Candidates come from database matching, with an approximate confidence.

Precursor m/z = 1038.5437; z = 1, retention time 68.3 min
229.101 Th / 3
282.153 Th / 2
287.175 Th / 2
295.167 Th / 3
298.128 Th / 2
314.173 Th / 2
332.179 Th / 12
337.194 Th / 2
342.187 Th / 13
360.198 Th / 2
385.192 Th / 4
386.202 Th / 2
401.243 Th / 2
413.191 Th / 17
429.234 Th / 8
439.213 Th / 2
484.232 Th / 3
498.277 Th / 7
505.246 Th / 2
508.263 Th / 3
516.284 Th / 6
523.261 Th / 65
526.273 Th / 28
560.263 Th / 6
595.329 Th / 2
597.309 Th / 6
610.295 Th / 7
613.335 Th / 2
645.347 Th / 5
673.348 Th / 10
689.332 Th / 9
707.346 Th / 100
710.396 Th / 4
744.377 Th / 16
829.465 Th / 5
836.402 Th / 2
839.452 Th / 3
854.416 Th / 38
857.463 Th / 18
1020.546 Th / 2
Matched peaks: 295.167 y2+, 523.261 y4+, 610.295 y5+, 707.346 y6+, 854.416 y7+, 516.284 b5+, 613.335 b6+, 744.377 b7+, 857.463 b8+, 505.246 y4-H2O+, 689.332 y6-H2O+, 836.402 y7-H2O+, 498.277 b5-H2O+, 595.329 b6-H2O+, 839.452 b8-H2O+, 829.465 a8+, 229.101 PM internal, 342.187 PML internal, 413.191 PSPM internal, 526.273 PSPML internal
Possible peptides: {"AIFPSPMLY": "near certain, 99%"}
Modified residues: none
Monoisotopic mass: 1037.5256 Da
Organism: Homo sapiens
Precursor neutral mass: 1037.536 Da
Residues whose order the peaks leave open: A1-I2

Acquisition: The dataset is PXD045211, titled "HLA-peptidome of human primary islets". Organism(s): Homo sapiens. The sample: material: pancreatic islets; clinical group: non-diabetic donor; treatment: none (untreated); extract: HLA class I-bound peptides (W6/32 immunoprecipitation). The spectra come from peptides that were not subjected to protease digestion. Instrument = timsTOF SCP.